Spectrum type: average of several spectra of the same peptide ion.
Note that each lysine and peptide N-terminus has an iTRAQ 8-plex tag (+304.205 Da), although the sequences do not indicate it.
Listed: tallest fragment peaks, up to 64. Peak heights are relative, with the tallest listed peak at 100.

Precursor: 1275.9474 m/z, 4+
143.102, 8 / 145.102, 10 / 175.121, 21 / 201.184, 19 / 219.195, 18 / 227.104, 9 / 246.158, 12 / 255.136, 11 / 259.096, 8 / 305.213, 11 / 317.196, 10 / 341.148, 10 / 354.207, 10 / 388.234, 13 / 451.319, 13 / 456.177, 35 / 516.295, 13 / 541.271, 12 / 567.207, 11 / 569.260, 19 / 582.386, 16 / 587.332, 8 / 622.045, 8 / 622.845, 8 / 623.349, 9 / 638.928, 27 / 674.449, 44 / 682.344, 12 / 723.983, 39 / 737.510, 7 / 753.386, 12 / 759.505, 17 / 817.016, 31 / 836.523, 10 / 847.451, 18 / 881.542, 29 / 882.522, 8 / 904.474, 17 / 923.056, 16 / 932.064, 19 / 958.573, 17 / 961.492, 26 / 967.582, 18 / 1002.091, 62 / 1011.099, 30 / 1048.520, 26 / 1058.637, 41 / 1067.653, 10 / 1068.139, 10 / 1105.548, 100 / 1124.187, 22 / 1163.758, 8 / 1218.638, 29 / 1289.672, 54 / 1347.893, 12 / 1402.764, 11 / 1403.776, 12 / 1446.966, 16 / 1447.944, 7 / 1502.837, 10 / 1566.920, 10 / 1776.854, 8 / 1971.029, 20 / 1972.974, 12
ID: KLEALLAVADETASLIITGNGDVVQPENDLIAIGSGGPYAQAAAR, near certain, 99%
Elemental formula: C210[13C]14H371N59[15N]2O73
Calculated mass: 5099.7604 Da
Stretches of unproven order: L2-L5, I17-Q25, P26-L30, P38-Y39
Peak labels: y1+ (175.121), internal PE (227.104), y2+ (246.158), whole tag (305.213), y3+ (317.196), internal PEN (341.148), y4+ (388.234), internal PEND (456.177), y5+ (516.295), internal PENDL (569.260), b5++ (582.386), y6+ (587.332), b6++ (638.928), b7++ (674.449), internal PENDLI (682.344), b8++ (723.983), b1+ (737.510), b9++ (759.505), b10++ (817.016), y8+ (847.451), b11++ (881.542), y9+ (904.474), b12-H2O++ (923.056), b12++ (932.064), b13-H2O++ (958.573), y10+ (961.492), b13++ (967.582), b14-H2O++ (1002.091), b14++ (1011.099), y11+ (1048.520), b15-H2O++ (1058.637), b15++ (1067.653), b15++ M+1 (1068.139), y12+ (1105.548), b16++ (1124.187), b5+ (1163.758), y13+ (1218.638), y14+ (1289.672), b7+ (1347.893), y15+ (1402.764), y15+ M+1 (1403.776), b8+ (1446.966), y20+ (1971.029)

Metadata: The origin of the sample is Escherichia coli. Fragmentation: HCD.